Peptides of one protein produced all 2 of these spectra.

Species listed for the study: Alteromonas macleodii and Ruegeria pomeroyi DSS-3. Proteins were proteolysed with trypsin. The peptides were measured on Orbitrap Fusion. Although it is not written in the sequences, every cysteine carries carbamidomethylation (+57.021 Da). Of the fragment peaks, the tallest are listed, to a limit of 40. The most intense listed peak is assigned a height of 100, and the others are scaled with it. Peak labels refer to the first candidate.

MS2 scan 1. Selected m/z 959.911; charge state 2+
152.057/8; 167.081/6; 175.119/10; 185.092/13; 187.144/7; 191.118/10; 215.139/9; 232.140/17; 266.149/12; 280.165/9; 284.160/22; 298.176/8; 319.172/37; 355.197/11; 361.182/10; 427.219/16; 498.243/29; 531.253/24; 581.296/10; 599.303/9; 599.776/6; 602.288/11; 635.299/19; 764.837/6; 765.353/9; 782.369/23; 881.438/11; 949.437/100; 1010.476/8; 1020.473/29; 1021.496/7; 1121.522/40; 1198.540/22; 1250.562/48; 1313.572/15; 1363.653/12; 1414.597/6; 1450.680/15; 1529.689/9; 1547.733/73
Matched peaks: 175.119 y1+; 232.140 y2+; 361.182 y3+; 498.243 y4+; 635.299 y5+; 782.369 y6+; 881.438 y7+; 1010.476 y8+; 1198.540 y10+; 599.776 y10++; 1313.572 y11+; 764.837 y13++; 191.118 a2+
First choice: AFGDNTDGMEVFHHEGR
ID confidence: 0.99
Apparently also in the isolation window: LTSAPSIETAPSYAPDGSR, charge 2, m/z 960.47; its peaks: 215.139 b2+; 319.172 y3+; 531.253 y5+; 602.288 y6+; 765.353 y7+; 949.437 y9+; 1020.473 y10+; 1121.522 y11+; 1250.562 y12+; 1363.653 y13+; 1450.680 y14+; 1547.733 y15+

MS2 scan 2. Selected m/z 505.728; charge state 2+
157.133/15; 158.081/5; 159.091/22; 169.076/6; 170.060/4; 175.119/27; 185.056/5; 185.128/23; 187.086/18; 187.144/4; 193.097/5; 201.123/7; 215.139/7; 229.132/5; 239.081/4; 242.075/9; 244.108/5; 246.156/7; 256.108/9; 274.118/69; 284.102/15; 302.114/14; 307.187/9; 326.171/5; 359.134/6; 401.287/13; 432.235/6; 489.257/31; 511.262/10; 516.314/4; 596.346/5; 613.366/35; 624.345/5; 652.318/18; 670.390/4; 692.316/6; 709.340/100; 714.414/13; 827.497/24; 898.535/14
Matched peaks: 175.119 y1+; 246.156 y2+; 432.235 y3+; 489.257 y4+; 652.318 y5+; 709.340 y6+; 302.114 b2+; 359.134 b3+; 229.132 y2-NH3+; 692.316 y6-NH3+; 284.102 b2-H2O+; 274.118 a2+; 244.108 WG internal; 159.091 imm(W)
First choice: DWGYGWAR
ID confidence: 0.99

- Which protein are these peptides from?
  Twin-arginine translocation pathway signal sequence domain protein (SPO1860, Q5LSA8, Ruegeria pomeroyi).

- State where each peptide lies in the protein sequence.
  AFGDNTDGMEVFHHEGR (119-135), DWGYGWAR (277-284).

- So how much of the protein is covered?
  Of 627 residues, they cover 25 (4%).